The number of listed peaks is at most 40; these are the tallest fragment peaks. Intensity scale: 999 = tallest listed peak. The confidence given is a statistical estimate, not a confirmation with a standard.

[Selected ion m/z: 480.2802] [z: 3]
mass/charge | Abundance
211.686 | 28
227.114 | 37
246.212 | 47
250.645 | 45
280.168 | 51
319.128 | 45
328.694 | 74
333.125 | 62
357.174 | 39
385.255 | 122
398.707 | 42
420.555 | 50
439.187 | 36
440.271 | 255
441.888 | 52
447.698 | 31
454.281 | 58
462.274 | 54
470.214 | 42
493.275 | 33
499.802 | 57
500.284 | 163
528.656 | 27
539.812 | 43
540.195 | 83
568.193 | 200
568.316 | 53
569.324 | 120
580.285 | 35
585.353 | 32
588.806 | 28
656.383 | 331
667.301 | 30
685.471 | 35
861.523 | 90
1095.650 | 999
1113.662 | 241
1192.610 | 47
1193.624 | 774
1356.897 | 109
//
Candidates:
- LK[Label:2H(4)]PPR[Label:13C(6)]T[Phospho]PPPPSR[Label:13C(6)] | moderate, 75%
Observed mass: 1437.819 Da
Assignments:
- b2+, 246.212
- y5++, 280.168
- y6++, 328.694
- y4+, 462.274
- y9-H3PO4++, 499.802
- y10-NH3++, 588.806
- y6+, 656.383
- b6-H3PO4+, 685.471
- y10-H3PO4+, 1095.650
- y10+, 1193.624

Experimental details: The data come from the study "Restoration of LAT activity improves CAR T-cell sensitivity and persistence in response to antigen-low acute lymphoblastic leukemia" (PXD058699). The sample analysed here came from Homo sapiens. Enzyme used for proteolysis: trypsin. Measured on Q Exactive HF-X. The software merged each recognised isotope cluster into one peak at charge 1.